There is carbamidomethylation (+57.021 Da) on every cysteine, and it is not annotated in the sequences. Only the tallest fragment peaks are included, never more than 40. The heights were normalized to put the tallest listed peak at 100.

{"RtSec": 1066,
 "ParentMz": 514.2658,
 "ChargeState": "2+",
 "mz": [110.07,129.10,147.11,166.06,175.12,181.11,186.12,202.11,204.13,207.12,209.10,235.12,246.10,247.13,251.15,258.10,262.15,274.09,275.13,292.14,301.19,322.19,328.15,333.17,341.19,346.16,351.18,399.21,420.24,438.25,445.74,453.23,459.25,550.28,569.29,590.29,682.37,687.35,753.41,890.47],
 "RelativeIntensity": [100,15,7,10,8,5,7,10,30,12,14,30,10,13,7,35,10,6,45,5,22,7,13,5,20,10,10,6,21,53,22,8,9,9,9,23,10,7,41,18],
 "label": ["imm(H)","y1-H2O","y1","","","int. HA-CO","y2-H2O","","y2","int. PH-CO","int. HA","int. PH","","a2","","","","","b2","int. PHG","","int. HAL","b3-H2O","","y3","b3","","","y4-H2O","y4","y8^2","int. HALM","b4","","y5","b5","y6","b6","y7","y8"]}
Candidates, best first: {"HHALMPHGK": "99%"}
Calculated monoisotopic mass: 1026.5182 Da; Share of listed intensity explained: 79%; Protein match: NADH dehydrogenase [ubiquinone] 1 alpha subcomplex subunit 9, mitochondrial (NDUFA9, Q16795); Taxon: Homo sapiens

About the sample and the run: The specimen is from Homo sapiens. Fragmentation = HCD.